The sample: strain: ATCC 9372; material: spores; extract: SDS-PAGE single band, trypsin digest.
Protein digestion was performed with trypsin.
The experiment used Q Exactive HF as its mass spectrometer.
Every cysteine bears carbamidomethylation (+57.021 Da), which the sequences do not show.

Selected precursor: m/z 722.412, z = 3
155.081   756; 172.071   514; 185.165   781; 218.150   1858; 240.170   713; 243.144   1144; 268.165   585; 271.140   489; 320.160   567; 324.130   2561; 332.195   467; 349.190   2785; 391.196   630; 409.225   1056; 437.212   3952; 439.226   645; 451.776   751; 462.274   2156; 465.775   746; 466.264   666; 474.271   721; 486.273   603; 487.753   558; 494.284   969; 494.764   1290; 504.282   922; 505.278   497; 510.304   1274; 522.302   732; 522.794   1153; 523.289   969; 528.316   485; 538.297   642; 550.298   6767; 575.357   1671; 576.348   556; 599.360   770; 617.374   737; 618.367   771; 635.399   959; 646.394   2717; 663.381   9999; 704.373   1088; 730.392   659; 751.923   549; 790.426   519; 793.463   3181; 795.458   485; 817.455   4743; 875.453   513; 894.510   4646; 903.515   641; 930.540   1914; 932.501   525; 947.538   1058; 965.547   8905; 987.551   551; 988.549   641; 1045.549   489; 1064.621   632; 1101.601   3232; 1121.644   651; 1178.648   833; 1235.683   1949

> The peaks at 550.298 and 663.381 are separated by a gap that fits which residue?
A residue mass of 113.084, that of leucine or isoleucine (L/I), matches the observed gap of 113.083.

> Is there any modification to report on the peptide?
No, none to report.

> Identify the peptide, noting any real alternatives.
GEHIIIPGIGGGVATFALLMAK, confident, 99%

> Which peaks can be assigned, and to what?
155.081 = int PG; 172.071 = int GGG; 218.150 = y2; 268.165 = int IPG; 271.140 = int GGGV; 320.160 = int ATF; 324.130 = b3; 332.195 = b6²⁺; 349.190 = y3; 391.196 = int ATFA; 437.212 = b4; 439.226 = int PGIGGG; 462.274 = y4; 465.775 = b9²⁺; 474.271 = y9-H2O²⁺; 494.284 = b10²⁺; 522.302 = a5; 522.794 = b11²⁺; 550.298 = b5; 575.357 = y5; 646.394 = y6; 663.381 = b6; 751.923 = y16²⁺; 793.463 = y7; 817.455 = b8; 894.510 = y8; 930.540 = b9; 947.538 = y9-H2O; 965.547 = y9; 1064.621 = y10; 1101.601 = b12; 1121.644 = y11; 1178.648 = y12; 1235.683 = y13

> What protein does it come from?
Oxidoreductase (BATR1942_07305, A0ABN3Z8R7), residues 158 to 179.

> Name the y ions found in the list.
y2, y3, y4, y5, y6, y7, y8, y9, y10, y11, y12, y13 and y16.

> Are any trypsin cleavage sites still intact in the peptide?
No site was missed.

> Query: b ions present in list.
b3, b4, b5, b6, b8, b9, b10, b11 and b12.